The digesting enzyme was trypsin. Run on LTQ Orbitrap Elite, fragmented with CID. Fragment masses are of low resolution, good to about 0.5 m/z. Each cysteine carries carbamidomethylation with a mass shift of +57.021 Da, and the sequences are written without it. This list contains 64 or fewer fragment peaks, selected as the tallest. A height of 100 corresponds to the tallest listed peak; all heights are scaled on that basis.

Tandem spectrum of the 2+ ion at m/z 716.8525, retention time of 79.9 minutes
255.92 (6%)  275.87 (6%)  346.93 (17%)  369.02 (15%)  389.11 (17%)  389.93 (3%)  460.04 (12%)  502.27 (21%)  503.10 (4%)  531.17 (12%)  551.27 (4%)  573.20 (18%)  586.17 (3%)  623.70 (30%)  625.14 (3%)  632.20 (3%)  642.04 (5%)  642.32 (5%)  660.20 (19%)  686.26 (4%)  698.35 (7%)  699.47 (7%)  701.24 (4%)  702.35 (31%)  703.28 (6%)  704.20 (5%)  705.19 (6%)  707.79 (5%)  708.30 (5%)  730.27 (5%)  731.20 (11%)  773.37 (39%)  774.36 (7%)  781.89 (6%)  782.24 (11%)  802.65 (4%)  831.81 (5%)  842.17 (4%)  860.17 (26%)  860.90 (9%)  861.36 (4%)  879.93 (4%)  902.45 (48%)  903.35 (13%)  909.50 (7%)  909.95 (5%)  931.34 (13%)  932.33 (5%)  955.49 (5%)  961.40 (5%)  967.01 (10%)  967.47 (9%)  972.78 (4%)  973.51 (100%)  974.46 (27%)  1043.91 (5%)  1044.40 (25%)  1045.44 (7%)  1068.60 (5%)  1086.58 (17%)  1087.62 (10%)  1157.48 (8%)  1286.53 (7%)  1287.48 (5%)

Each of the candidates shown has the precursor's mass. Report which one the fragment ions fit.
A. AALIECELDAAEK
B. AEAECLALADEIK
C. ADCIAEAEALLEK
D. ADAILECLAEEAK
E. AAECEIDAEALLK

C.

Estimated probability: 0.99
Peak labels:
ion	m/z
b3	346.93
y3	389.11
y3 isotope	389.93
b4	460.04
y4	502.27
b5	531.17
y5	573.20
y11^2	623.70
a6	632.20
b6-H2O	642.32
b6	660.20
y6	702.35
precursor-H2O^2	707.79
b7	731.20
y7	773.37
y7 isotope	774.36
b8	860.17
y8	902.45
y8 isotope	903.35
b9	931.34
b9 isotope	932.33
y9-H2O	955.49
y9	973.51
y9 isotope	974.46
b10	1044.40
b10 isotope	1045.44
y10-H2O	1068.60
y10	1086.58
y10 isotope	1087.62
b11	1157.48
b12	1286.53
b12 isotope	1287.48